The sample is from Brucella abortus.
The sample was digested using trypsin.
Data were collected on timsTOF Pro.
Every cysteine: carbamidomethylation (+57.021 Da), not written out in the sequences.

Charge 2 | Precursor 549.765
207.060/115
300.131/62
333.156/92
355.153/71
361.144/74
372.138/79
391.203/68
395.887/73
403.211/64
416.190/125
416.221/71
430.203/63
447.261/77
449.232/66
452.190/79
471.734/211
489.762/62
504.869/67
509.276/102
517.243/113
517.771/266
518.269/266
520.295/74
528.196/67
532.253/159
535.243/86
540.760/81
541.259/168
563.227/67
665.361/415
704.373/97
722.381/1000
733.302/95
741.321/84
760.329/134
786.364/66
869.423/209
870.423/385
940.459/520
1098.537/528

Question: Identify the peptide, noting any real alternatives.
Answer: {"GTAM(+15.99)GFAGDKK": "very high, 99%"}

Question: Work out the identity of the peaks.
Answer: 333.156 is int GFAG, 447.261 is y4, 517.243 is b6-CH4SO, 517.771 is prec-CH4SO²⁺, 518.269 is prec-CH4SO²⁺ M+1, 540.760 is prec-H2O²⁺, 541.259 is prec-NH3²⁺, 563.227 is b6-H2O, 665.361 is y6, 704.373 is y7-H2O, 722.381 is y7, 760.329 is b9-CH4SO, 869.423 is y8, 940.459 is y9

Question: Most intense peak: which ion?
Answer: m/z 722.381 is labelled y7, which refers to the last 7 residues (GFAGDKK), charge 1+.